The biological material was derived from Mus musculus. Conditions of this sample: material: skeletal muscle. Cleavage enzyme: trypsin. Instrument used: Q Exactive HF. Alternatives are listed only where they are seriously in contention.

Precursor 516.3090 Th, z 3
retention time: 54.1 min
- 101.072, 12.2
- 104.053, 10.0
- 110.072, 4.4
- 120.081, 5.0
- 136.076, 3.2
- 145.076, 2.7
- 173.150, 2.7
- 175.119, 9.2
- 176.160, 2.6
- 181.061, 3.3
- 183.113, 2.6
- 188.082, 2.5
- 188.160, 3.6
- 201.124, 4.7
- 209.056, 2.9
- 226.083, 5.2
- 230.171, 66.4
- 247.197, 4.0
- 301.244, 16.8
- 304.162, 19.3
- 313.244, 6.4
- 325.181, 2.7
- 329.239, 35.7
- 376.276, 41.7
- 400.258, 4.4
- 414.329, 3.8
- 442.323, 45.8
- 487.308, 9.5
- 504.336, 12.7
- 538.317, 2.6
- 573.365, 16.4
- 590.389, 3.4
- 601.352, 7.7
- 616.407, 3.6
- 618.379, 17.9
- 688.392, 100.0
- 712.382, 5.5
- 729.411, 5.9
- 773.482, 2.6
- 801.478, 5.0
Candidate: [+229.1629]-VLMDLQNQK[+229.1629]
Chance of being right: 99%
Calculated monoisotopic mass: 1545.8954 Da; Mass error: +6.3 ppm; Matched intensity: 79%; Source protein: Dystrophin (Dmd, P11531); Location: 450-458; Taxon: Mus musculus; Neutral mass: 1545.905 Da; Residues whose order the peaks leave open: none
Peak labels:
101.072  immonium Q
104.053  immonium M
230.171  cleaved tag
301.244  a1
329.239  b1
376.276  y1
414.329  a2
442.323  b2
487.308  y2-NH3
504.336  y2
573.365  b3
601.352  y3-NH3
618.379  y3
688.392  b4
729.411  y4-NH3
773.482  a5
801.478  b5